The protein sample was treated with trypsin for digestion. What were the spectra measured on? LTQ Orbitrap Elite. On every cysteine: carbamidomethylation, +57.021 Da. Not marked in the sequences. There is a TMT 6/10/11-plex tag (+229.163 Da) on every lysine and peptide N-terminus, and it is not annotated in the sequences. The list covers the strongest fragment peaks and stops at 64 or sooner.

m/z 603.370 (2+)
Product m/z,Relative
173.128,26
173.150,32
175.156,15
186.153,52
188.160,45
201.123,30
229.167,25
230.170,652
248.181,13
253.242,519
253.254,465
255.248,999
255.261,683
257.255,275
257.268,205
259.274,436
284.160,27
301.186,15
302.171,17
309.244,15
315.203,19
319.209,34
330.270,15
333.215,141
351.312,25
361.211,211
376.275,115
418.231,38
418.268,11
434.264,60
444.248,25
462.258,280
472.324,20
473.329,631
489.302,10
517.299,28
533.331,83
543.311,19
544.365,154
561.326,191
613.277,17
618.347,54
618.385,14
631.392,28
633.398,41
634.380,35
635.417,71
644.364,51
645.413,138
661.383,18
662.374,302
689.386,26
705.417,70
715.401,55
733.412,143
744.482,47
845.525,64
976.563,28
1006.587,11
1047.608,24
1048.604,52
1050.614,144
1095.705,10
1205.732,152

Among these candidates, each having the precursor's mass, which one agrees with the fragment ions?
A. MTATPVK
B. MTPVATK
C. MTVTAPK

Pick C, MTVTAPK. Ion matches (b and y): 5 for A, 5 for B and 11 for C.

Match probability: 0.99
Explained peaks: {"376.28": "y1+", "473.33": "y2+", "544.37": "y3+", "645.41": "y4+", "744.48": "y5+", "845.53": "y6+", "361.21": "b1+", "462.26": "b2+", "561.33": "b3+", "662.37": "b4+", "733.41": "b5+", "444.25": "b2-H2O+", "543.31": "b3-H2O+", "644.36": "b4-H2O+", "715.40": "b5-H2O+", "333.22": "a1+", "434.26": "a2+", "533.33": "a3+", "634.38": "a4+", "705.42": "a5+", "1205.73": "prec+", "284.16": "int(TVT-H2O)", "302.17": "int(TVT)", "230.17": "intact tag"}